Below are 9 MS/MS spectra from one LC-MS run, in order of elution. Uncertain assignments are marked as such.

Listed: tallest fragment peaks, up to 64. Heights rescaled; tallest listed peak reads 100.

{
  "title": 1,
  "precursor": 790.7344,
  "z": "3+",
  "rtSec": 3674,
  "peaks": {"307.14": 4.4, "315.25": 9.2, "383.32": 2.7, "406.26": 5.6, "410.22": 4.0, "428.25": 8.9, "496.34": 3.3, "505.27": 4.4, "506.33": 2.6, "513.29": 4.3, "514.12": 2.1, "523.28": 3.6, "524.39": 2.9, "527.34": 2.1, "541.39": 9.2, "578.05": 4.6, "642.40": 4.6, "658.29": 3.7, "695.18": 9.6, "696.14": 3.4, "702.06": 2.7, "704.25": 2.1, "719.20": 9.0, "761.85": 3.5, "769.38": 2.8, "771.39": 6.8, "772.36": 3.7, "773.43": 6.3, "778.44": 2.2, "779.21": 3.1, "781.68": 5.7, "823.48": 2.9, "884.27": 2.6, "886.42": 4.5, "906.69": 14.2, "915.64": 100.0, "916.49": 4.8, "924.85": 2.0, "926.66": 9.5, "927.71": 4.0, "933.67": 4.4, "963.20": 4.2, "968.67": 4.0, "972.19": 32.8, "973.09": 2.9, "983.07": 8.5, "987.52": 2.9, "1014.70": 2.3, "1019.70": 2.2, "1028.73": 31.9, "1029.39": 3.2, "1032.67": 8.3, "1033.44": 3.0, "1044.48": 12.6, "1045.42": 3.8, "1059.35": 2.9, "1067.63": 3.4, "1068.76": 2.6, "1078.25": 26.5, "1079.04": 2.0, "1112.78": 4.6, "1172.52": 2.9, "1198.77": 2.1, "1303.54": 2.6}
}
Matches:
1. SQVLLPSKDVMQGTDEHVVC[Carbamidomethyl]K 99%
Elemental formula: C100H168N28O34S2; Share of listed intensity explained: 73%; Protein match: Immunoglobulin heavy constant mu (IGHM, P01871); Organism: Homo sapiens
Fragment annotation:
307.14 y2+
315.25 b3+
406.26 y3+
410.22 b4-H2O+
428.25 b4+
505.27 y4+
541.39 b5+
642.40 y5+
702.06 y12++
719.20 y19+++
771.39 y6+
772.36 y6+ isotope
823.48 y14++
886.42 y7+
906.69 y16-H2O++
915.64 y16++
968.67 b9+
972.19 y17++
983.07 b18++
987.52 y8+
1028.73 y18++
1032.67 b19++
1044.48 y9+
1045.42 y9+ isotope
1067.63 b10+
1068.76 b10+ isotope
1078.25 y19++
1172.52 y10+
1198.77 b11+
1303.54 y11+

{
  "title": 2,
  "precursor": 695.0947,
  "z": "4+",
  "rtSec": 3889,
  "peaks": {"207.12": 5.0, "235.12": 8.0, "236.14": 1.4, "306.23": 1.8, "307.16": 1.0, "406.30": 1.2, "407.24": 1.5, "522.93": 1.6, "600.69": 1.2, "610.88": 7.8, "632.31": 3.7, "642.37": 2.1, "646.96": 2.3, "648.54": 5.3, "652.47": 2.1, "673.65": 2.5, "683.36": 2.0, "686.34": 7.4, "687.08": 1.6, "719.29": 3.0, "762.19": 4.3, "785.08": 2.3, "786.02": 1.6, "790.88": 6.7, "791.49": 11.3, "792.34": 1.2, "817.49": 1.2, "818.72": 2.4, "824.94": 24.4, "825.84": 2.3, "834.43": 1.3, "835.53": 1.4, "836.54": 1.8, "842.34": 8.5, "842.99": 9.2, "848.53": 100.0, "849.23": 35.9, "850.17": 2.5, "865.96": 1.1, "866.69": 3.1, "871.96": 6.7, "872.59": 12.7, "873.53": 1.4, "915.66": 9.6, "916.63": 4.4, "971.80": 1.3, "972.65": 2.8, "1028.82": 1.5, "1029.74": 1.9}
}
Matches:
1. YAATSQVLLPSKDVMQGTDEHVVC[Carbamidomethyl]K via the M+1 peak 45%
2. YAATSQ[Deamidated]VLLPSKDVMQGTDEHVVC[Carbamidomethyl]K 25%
3. YAATSQVLLPSKDVMQ[Deamidated]GTDEHVVC[Carbamidomethyl]K 10%
Protein match: Immunoglobulin heavy constant mu (IGHM, P01871); Organism: Homo sapiens
Fragment annotation under the best match:
207.12 a2+
235.12 b2+
610.88 y16+++
642.37 y5+
648.54 y17+++
652.47 y11++
686.34 y18+++
719.29 y19+++
790.88 y21+++
791.49 b22+++
842.34 y23-H2O+++
848.53 y23+++
915.66 y16++

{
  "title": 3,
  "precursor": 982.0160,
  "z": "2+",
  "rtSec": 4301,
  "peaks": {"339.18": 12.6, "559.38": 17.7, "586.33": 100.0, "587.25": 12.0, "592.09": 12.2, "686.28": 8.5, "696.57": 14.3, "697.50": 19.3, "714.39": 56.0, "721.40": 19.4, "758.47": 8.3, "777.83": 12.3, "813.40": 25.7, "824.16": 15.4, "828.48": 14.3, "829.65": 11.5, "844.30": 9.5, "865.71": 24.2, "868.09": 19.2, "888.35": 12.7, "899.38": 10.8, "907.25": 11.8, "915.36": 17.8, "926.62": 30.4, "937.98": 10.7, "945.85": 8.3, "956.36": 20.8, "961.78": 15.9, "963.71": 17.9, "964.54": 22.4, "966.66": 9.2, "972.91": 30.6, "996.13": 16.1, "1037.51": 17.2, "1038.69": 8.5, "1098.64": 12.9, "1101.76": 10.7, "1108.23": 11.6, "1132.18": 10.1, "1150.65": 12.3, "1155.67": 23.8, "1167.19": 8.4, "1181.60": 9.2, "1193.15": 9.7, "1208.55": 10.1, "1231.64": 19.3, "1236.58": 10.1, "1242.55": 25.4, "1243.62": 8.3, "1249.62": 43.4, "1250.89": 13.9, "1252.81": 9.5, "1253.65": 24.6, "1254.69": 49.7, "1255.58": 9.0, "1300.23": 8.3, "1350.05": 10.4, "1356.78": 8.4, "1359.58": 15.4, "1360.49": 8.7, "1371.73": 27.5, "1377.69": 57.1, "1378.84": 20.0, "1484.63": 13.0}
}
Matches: not identified

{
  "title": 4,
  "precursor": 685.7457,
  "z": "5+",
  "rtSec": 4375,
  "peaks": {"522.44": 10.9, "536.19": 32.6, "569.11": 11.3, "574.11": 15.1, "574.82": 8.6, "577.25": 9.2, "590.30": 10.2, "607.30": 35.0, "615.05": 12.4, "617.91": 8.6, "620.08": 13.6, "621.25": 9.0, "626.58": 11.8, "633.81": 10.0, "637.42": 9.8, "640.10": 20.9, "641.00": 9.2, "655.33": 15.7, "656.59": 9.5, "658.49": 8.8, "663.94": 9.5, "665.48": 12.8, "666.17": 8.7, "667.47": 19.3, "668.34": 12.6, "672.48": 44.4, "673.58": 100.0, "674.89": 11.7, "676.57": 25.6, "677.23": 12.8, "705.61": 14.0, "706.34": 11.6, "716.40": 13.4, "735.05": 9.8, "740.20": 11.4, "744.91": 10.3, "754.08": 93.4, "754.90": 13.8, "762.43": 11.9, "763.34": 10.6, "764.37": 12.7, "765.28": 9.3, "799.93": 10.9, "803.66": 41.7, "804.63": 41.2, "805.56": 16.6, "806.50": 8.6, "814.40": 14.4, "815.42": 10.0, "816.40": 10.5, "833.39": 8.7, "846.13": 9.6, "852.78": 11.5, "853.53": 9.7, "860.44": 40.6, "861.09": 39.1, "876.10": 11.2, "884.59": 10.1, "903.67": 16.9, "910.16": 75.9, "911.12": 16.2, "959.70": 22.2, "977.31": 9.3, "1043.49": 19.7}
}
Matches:
1. SVHWYQQKPGQ[Deamidated]APVLVVYDDSDRPSGIPER 25%
2. SVHWYQ[Deamidated]QKPGQAPVLVVYDDSDRPSGIPER 20%
3. SVHWYQQ[Deamidated]KPGQAPVLVVYDDSDRPSGIPER 20%
4. SVHWYQQKPGQAPVLVVYDDSDRPSGIPER via the M+1 peak 15%
Fragment annotation under the best match:
655.33 b5-H2O+
658.49 y6+
672.48 y12++ or y18+++
754.08 y13++
803.66 y14++
861.09 b15++

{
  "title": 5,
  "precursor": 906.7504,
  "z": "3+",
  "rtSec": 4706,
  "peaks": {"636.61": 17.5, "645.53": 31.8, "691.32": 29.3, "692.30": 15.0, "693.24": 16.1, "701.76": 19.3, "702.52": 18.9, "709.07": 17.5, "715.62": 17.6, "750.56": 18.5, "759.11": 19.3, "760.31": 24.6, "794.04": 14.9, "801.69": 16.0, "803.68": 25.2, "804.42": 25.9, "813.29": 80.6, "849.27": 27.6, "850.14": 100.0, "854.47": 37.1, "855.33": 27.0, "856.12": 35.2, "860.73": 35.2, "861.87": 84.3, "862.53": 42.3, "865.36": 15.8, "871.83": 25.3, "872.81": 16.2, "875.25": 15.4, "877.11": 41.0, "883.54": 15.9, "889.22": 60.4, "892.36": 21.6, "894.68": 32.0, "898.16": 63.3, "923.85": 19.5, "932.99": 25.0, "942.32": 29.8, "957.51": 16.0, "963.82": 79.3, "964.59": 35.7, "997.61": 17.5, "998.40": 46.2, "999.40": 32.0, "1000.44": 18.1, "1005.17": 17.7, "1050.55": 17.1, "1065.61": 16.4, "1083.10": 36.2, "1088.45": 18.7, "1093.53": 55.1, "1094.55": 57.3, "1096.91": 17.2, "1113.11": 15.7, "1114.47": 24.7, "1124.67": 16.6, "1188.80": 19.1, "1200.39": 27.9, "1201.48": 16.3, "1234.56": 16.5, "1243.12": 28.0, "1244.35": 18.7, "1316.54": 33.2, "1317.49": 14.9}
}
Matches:
1. TELNYKNTEPVLDSDGSYFM[Oxidation]YSK via the M+1 peak 20%
2. TELN[Deamidated]YKNTEPVLDSDGSYFM[Oxidation]YSK 5%
The 1 Da shift has two readings: isotope or deamidation.
Fragment annotation under the best match:
645.53 b11++
691.32 y5+
692.30 y5+ isotope
750.56 b13-H2O++
813.29 y14++
854.47 y6+
860.73 b15++
889.22 b16++
998.40 y8+
999.40 y8+ isotope
1093.53 b9+
1200.39 y10+
1201.48 y10+ isotope

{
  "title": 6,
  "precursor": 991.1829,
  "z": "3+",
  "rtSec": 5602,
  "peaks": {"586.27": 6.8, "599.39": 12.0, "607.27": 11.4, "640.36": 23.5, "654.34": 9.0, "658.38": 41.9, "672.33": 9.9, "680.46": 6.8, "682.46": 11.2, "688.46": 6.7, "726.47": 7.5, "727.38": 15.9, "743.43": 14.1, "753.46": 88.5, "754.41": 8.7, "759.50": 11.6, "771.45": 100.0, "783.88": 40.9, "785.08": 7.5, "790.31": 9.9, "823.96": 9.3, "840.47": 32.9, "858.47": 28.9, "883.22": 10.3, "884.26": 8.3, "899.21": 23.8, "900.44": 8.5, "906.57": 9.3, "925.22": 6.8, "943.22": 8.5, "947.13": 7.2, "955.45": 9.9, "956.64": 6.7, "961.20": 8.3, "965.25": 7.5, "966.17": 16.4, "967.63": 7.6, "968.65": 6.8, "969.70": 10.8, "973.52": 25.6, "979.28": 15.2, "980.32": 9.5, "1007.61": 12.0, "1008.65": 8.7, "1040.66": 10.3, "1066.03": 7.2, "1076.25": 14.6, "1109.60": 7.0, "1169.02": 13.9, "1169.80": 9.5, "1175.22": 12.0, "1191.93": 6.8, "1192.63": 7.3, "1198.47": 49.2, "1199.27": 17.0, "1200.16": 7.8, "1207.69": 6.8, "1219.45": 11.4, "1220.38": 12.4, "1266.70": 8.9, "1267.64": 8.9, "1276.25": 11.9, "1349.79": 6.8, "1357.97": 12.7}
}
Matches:
1. EKYLTWASRQEPSQ[Deamidated]GTTTFAVTSILR 60%
2. EKYLTWASRQ[Deamidated]EPSQGTTTFAVTSILR 25%
The fragments leave the site open.
Protein match: Immunoglobulin heavy constant alpha 1 (IGHA1, P01876); Organism: Homo sapiens
Fragment annotation under the best match:
688.46 y6+
759.50 y7+
790.31 y15++
906.57 y8+
1007.61 y9+
1008.65 y9+ isotope
1040.66 y19++
1076.25 y20++
1169.02 y21++
1266.70 y12+
1276.25 y23++
1357.97 y24++

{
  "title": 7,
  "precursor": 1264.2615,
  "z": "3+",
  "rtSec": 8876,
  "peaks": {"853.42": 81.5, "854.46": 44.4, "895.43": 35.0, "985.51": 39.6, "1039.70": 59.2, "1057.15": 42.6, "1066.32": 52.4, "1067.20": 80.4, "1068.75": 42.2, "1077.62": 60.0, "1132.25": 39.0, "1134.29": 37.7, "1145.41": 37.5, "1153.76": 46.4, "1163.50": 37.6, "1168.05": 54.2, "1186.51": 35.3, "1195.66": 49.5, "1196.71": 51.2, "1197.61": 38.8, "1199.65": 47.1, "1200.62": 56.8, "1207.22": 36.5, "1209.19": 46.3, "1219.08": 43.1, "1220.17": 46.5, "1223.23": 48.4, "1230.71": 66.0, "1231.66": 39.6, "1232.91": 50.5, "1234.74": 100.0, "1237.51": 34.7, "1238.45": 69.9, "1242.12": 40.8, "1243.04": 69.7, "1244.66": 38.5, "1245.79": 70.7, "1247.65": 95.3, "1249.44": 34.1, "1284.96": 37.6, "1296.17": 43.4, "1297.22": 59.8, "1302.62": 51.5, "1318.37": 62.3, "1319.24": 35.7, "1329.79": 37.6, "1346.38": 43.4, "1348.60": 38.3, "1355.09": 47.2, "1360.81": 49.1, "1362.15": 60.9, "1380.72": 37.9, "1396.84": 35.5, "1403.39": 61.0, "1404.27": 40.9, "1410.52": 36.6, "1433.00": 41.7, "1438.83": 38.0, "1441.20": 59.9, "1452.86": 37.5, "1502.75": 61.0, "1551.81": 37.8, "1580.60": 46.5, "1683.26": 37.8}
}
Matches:
1. TPEVTC[Carbamidomethyl]VVVDVSQEDPEVQFN[Deamidated]WYVDGVEVHNAK via the M+1 peak 50%
2. TPEVTC[Carbamidomethyl]VVVDVSQ[Deamidated]EDPEVQFNWYVDGVEVHNAK via the M+1 peak 10%
3. TPEVTC[Carbamidomethyl]VVVDVSQEDPEVQFN[Deamidated]WYVDGVEVHN[Deamidated]AK 5%
4. TPEVTC[Carbamidomethyl]VVVDVSQEDPEVQ[Deamidated]FNWYVDGVEVHN[Deamidated]AK 5%
Fragment annotation under the best match:
853.42 y8+
854.46 y8+ isotope
985.51 b9+
1199.65 b11+
1230.71 y11+
1231.66 y11+ isotope
1296.17 y22++
1362.15 b23++
1403.39 y24++
1452.86 y25++
1551.81 y27++

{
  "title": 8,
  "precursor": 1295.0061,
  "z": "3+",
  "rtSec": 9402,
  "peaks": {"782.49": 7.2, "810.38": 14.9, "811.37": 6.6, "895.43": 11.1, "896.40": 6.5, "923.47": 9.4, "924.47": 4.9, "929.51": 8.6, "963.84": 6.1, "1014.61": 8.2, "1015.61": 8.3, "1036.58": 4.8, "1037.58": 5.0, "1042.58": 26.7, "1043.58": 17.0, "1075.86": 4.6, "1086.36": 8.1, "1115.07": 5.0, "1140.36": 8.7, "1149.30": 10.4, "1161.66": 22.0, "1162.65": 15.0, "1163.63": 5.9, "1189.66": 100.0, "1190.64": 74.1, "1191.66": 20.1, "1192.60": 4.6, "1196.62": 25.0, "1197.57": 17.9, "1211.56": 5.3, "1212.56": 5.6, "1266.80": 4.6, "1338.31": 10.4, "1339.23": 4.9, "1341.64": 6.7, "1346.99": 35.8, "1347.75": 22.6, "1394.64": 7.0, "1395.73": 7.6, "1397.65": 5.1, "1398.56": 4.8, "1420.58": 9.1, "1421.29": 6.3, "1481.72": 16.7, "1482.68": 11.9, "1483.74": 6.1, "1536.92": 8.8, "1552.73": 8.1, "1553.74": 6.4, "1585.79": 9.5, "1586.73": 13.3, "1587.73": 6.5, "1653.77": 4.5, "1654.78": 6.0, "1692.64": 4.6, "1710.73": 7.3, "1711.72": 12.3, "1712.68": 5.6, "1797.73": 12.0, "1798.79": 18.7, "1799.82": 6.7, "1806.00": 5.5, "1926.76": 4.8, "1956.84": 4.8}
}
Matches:
1. RTVAAPSVFIFPPSDEQ[Deamidated]LKSGTASVVC[Carbamidomethyl]LLNNFYPR via the M+1 peak 55%
2. RTVAAPSVFIFPPSDEQLKSGTASVVC[Carbamidomethyl]LLN[Deamidated]NFYPR via the M+1 peak 25%
Protein match: Immunoglobulin kappa constant (IGKC, P01834); Organism: Homo sapiens
Fragment annotation under the best match:
782.49 b8+
810.38 y6+
811.37 y6+ isotope
923.47 y7+
924.47 y7+ isotope
929.51 b9+
1014.61 a10+
1036.58 y8+
1042.58 b10+
1043.58 b10+ isotope
1086.36 b20++
1115.07 b21++
1149.30 y20++
1161.66 a11+
1189.66 b11+
1190.64 b11+ isotope
1196.62 y9+
1197.57 y9+ isotope
1338.31 y24-H2O++
1346.99 y24++
1394.64 y11+
1395.73 y11+ isotope
1420.58 y25++
1481.72 y12+
1482.68 y12+ isotope
1536.92 b29++
1552.73 y13+
1553.74 y13+ isotope
1585.79 b15+
1653.77 y14+
1710.73 y15+
1806.00 b33++
1956.84 b18+

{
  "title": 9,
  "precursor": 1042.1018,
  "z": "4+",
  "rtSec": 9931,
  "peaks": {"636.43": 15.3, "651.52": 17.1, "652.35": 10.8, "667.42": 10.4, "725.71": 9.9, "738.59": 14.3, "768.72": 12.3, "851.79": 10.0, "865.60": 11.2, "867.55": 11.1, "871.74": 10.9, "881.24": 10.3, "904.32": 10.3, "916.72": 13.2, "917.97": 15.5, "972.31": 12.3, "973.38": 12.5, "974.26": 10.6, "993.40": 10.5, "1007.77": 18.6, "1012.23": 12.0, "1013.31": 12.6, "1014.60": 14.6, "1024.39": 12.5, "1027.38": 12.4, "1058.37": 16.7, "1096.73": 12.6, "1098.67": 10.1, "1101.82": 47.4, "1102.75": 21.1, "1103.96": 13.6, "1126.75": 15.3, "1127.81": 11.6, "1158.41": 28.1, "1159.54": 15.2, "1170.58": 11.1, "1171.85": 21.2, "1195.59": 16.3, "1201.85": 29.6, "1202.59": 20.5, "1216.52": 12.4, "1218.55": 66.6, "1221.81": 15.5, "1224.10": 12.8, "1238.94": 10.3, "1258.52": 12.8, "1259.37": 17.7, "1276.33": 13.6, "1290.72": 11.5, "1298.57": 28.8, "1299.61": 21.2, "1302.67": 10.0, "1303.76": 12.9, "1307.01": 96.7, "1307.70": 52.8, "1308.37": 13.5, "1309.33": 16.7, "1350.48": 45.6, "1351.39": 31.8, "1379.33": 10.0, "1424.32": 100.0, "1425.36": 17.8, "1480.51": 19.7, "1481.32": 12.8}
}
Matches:
1. QLVLKAPDKNVIFSPLSISTALAFLSLGAHN[Deamidated]TTLTEILK 75%
Fragment annotation:
636.43 b6-NH3+
865.60 b8+
1007.77 y19++
1058.37 y20++ or y30+++
1101.82 y21++
1158.41 y22++
1170.58 y10+
1201.85 y23++
1258.52 y24++
1298.57 y12+
1299.61 y12+ isotope
1307.01 y25++
1350.48 y26++
1480.51 y28++

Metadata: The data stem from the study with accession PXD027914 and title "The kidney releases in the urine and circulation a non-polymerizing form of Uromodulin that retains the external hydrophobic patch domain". Organism(s): Homo sapiens. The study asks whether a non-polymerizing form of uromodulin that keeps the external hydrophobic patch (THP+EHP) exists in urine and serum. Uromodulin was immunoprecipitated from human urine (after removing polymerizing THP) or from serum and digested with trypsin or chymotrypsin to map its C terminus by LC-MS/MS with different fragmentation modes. The proteins were cleaved with trypsin. Fragmentation was done with CID. Fragment tolerance: 0.5 m/z.